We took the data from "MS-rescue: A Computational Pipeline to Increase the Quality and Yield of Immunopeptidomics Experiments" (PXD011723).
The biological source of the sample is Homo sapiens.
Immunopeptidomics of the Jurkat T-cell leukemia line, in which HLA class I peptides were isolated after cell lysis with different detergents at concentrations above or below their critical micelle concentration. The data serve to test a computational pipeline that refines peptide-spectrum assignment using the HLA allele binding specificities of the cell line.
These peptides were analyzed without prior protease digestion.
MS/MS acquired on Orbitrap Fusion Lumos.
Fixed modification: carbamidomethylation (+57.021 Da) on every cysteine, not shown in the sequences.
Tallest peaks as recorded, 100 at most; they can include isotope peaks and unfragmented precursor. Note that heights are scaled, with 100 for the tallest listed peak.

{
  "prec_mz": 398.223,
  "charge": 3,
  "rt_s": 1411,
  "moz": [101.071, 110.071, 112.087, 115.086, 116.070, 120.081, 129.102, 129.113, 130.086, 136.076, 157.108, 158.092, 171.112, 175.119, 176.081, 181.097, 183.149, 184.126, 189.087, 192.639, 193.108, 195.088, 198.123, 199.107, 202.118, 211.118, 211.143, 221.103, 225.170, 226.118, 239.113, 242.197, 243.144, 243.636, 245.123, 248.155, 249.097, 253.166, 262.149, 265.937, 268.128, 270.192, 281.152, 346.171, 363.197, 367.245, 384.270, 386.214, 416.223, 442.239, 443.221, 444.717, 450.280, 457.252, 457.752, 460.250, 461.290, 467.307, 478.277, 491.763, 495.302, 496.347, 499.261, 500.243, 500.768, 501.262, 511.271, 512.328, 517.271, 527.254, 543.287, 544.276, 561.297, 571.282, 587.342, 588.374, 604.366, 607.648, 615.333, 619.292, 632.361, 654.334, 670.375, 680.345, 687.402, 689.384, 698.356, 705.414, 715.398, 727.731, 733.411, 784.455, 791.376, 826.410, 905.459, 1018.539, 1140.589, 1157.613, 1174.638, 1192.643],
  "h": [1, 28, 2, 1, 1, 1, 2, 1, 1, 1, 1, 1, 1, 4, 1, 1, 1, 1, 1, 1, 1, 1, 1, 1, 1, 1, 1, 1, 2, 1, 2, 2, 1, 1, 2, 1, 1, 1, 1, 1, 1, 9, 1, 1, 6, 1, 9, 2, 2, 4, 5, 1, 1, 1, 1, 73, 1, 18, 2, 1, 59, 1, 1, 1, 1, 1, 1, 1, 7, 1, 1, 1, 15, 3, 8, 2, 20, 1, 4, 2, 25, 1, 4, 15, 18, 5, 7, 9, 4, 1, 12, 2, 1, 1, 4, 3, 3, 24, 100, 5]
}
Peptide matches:
#1 RLPQHTPTSR (secure, 99%)
Chemical formula: C50H85N19O15 | Calculated monoisotopic mass: 1191.6473 Da | Explained intensity: 63% | Backbone bonds with an ion: 8 of 9 | Protein match: Lipase maturation factor 1 (LMF1, Q96S06) | Position in protein: 195-204 | Species: Homo sapiens | Precursor neutral mass: 1191.647 Da | Order not fixed by the main ion series: R1-L2
Peaks accounted for: y4 = 460.250; b4 = 495.302; imm H = 110.071; b5 = 632.361; a5 = 604.366; a4 = 467.307; y5 = 561.297; y6-H2O = 680.345; b6 = 733.411; a6 = 705.414; b2 = 270.192; y6 = 698.356; y3 = 363.197; y4-NH3 = 443.221; parent = 1192.643; y4-H2O = 442.239; b5-NH3 = 615.333; y1 = 175.119; b6-H2O = 715.398; y8-H2O = 905.459; b9 = 1018.539; b4-NH3 = 478.277; int(HT) = 239.113; y2-NH3 = 245.123; a2 = 242.197; imm R-NH3 = 112.087; y1-H2O = 157.108; y2 = 262.149; int(LP-CO) = 183.149; int(TP-CO) = 171.112; y5-H2O = 543.287; y3-NH3 = 346.171; b3 = 367.245; int(TP) = 199.107; int(PQ) = 226.118; y5-NH3 = 544.276; y1-NH3 = 158.092; y5++ = 281.152; b2-NH3 = 253.166; b4++ = 248.155; int(HT-H2O) = 221.103; int(HT-CO) = 211.118; int(TP-H2O) = 181.097; b9-NH3++ = 501.262; b3++ = 184.126; b9-H2O++ = 500.768; int(LP) = 211.143; y7 = 826.410; imm Q = 101.071; a1 = 129.113; int(PQ-CO) = 198.123; b8-H2O++ = 457.252; int(TS) = 189.087